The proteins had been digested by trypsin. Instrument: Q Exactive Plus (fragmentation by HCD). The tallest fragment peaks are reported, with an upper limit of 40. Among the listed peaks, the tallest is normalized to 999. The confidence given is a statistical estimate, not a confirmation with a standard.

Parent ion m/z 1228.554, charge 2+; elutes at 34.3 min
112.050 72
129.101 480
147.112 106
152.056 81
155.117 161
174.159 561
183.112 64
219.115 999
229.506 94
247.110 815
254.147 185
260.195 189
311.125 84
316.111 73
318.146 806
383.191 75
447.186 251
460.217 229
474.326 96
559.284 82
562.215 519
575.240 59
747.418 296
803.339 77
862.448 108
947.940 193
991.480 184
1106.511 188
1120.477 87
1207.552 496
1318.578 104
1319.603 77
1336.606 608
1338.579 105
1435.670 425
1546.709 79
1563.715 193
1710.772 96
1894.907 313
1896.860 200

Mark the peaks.
129.101 y1-H2O; 147.112 y1; 183.112 b2-CH4SO; 219.115 a2; 247.110 b2; 254.147 b3-CH4SO; 260.195 y2; 316.111 internal-AED; 318.146 b3; 383.191 b4-CH4SO; 447.186 b4; 460.217 internal-PSFQ; 474.326 y4; 559.284 internal-PSFQV; 562.215 b5; 747.418 y7; 862.448 y8; 947.940 y17 2+; 991.480 y9; 1106.511 y10; 1120.477 b10; 1207.552 y11; 1318.578 y12-H2O; 1336.606 y12; 1435.670 y13; 1546.709 y14-NH3; 1563.715 y14; 1710.772 y15; 1894.907 y17

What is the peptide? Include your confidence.
M(+15.99)VAEDPSFQVETDEDSGETILK (99%)